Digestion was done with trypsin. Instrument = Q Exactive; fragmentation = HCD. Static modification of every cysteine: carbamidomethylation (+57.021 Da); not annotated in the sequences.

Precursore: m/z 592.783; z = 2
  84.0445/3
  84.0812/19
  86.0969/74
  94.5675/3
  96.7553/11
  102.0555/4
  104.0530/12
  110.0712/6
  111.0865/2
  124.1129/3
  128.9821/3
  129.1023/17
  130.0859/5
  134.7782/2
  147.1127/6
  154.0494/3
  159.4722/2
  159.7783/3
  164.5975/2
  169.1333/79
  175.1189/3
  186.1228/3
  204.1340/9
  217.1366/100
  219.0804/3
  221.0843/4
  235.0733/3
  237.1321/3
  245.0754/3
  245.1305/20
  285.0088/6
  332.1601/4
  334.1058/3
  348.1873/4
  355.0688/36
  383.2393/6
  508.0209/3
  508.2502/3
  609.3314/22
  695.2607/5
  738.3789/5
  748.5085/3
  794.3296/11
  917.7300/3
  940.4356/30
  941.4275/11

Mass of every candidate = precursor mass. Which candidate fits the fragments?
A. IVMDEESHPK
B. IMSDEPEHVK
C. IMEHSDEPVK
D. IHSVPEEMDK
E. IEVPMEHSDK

IMSDEPEHVK, option B. Ion types: b and y; matched: 1 for A, 7 for B, 3 for C, 1 for D and 1 for E.

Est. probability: 99%
Fragment assignments: imm(E-H2O) at 84.0445 | imm(K-NH3) at 84.0812 | imm(L/I) at 86.0969 | imm(E) at 102.0555 | imm(M) at 104.0530 | imm(H) at 110.0712 | y1-H2O at 129.1023 | y1-NH3 at 130.0859 | y1 at 147.1127 | a2 at 217.1366 | MS internal at 219.0804 | HV internal at 237.1321 | DE internal at 245.0754 | b2 at 245.1305 | b3 at 332.1601 | MSD internal at 334.1058 | y3 at 383.2393 | y5 at 609.3314 | y6 at 738.3789 | y8 at 940.4356